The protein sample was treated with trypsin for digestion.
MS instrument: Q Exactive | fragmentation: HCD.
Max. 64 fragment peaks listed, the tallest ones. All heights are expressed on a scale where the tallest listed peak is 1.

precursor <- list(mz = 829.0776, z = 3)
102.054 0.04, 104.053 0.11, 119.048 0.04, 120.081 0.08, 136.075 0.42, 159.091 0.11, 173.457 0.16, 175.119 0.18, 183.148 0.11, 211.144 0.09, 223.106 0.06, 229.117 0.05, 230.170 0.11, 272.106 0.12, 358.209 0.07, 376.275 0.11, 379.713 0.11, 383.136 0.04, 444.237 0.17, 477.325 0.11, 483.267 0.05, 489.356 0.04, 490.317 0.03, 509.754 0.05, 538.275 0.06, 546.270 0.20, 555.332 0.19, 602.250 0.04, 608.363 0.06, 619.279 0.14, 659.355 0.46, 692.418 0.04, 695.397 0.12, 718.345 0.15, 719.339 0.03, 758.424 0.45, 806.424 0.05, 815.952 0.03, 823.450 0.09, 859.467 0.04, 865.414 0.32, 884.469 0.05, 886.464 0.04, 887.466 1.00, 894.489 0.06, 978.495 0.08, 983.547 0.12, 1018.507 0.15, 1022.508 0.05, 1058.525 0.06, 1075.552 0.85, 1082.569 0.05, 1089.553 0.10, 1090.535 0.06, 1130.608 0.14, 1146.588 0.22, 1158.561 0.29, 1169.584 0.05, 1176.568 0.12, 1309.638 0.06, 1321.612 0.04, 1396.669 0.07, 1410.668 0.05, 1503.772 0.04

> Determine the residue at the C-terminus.
R, that is, arginine.

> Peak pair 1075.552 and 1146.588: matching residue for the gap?
The gap comes to 71.036. The residue that fits is alanine (A), residue mass 71.037.

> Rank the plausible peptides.
(+229.16)-NSDIVEMASYAPLFVNTNDR (0.99)

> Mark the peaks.
imm. E 102.054
imm. M 104.053
imm. F 120.081
imm. Y 136.075
y1 175.119
internal PL-CO 183.148
internal PL 211.144
internal DI 229.117
intact tag 230.170
internal PLF 358.209
y9²⁺ 538.275
b3 546.270
y5-NH3 602.250
y5 619.279
b4 659.355
y6 718.345
b5 758.424
a6 859.467
y7 865.414
b6 887.466
y8 978.495
b7 1018.507
y9-NH3 1058.525
y9 1075.552
b8 1089.553
y10 1146.588
b9-H2O 1158.561
b9 1176.568
y11 1309.638
b10-H2O 1321.612
y12 1396.669
b11 1410.668

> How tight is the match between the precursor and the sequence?
Taking 829.0792 as the calculated m/z, the error equals -1.9 ppm.

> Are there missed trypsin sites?
No missed cleavages.

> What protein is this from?
Alpha-L-arabinofuranosidase 1 (ASD1, Q9SG80), residues 494 to 513; the same sequence is also encoded elsewhere (other genes: 2).